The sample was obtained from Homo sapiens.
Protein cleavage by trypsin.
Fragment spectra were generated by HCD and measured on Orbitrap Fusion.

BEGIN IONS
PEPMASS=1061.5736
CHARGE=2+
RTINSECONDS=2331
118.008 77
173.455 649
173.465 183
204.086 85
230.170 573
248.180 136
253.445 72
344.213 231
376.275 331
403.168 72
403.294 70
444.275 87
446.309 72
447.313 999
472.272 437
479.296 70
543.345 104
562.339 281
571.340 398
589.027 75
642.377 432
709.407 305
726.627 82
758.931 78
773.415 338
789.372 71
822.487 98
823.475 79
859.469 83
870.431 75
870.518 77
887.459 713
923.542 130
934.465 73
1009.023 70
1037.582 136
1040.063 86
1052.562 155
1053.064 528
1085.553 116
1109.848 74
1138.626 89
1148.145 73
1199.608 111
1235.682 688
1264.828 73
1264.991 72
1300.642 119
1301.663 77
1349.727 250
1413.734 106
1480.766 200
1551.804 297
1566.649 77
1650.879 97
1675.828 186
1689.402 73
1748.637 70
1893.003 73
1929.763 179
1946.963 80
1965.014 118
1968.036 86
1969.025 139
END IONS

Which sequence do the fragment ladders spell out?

Precursor m/z 1061.5736 at 2+ works out to 2121.133 Da neutral mass.

y series, reading in from the C-terminus, initial value water plus a proton (19.018):
y1 376.275: +357.257 = K(+229.16)
y2 447.313: +71.038 = A
y3 562.339: +115.026 = D
y4 709.407: +147.068 = F
y5 822.487: +113.080 = L/I
y6 923.542: +101.055 = T
y7 1037.582: +114.040 = N
y8 1138.626: +101.044 = T
y9 1235.682: +97.056 = P
y10 1349.727: +114.045 = N
y11 1480.766: +131.039 = M
y12 1551.804: +71.038 = A
y13 1650.879: +99.075 = V
Going from the last y ion to the whole peptide (MH+): 471.26 = a gap that fits N + Q, after taking off the terminal +229.16 (order open)

b ions: N-terminus first, starting mass one proton (1.007):
b1 344.213: +343.206 = N with the terminal +229.16
b2 472.272: +128.059 = Q
b3 571.340: +99.068 = V
b4 642.377: +71.037 = A
b5 773.415: +131.038 = M
b6 887.459: +114.044 = N
b8 1085.553: +198.094 = a gap that fits P + T (order open)
b9 1199.608: +114.055 = N
b10 1300.642: +101.034 = T
b11 1413.734: +113.092 = L/I
b13 1675.828: +262.094 = a gap that fits D + F, or M + M (order open)
From the end of the b ladder to the whole peptide (MH+, less water): 428.30 = a gap that fits A + K(+229.16) (order open)

The matching sequence is (tmt)-NQVAMNPTNTIFDAK(tmt), which has a calculated mass of 2121.129 Da. These steps cannot tell L from I.

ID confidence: confident, 99%
Fragment assignments: y2 at 447.313 | b6 at 887.459 | y9 at 1235.682 | intact tag at 230.170 | precursor-NH3++ at 1053.064 | b2 at 472.272 | b4 at 642.377 | b3 at 571.340 | b5 at 773.415 | y1 at 376.275 | y4 at 709.407 | y12 at 1551.804 | y3 at 562.339 | y10 at 1349.727 | b1 at 344.213 | y11 at 1480.766 | b13 at 1675.828 | precursor-H2O++ at 1052.562 | y7 at 1037.582 | y6 at 923.542 | b10 at 1300.642 | b8 at 1085.553 | b9 at 1199.608 | b11 at 1413.734 | a3 at 543.345 | y5 at 822.487 | y13 at 1650.879 | y8 at 1138.626 | a2 at 444.275 | a6 at 859.469 | b6-NH3 at 870.431